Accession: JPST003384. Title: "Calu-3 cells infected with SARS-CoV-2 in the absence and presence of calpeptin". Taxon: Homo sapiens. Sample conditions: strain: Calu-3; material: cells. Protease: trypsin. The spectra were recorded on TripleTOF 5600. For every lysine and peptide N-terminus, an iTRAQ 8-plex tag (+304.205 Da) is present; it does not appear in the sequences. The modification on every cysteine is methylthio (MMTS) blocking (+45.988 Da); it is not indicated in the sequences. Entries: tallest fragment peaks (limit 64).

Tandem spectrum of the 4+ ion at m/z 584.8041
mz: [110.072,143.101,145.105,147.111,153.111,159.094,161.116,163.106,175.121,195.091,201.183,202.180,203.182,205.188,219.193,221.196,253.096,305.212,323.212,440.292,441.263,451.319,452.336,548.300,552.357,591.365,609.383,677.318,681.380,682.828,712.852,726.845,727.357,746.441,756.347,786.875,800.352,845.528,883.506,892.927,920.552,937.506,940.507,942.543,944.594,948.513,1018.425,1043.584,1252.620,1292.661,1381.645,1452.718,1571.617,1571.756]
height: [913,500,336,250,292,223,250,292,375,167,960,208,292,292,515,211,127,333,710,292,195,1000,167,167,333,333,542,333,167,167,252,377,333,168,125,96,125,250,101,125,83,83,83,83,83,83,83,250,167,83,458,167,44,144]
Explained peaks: {"305.21": "tag ion", "451.32": "y1", "552.36": "y2", "609.38": "y3", "682.83": "b8-NH3 2+", "726.85": "b9 2+", "845.53": "b4", "892.93": "b12 2+", "1252.62": "b7", "1381.65": "b8"}
Plausible peptides: {"RRLDECEEAFQGTK": "99%"}
Modifications: only the fixed ones | Chemical formula: C84[13C]14H162N28[15N]2O31S2 | Error: -0.0 ppm | Intensity explained: 25% | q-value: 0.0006 | Organism: Homo sapiens | Observed mass: 2335.187 Da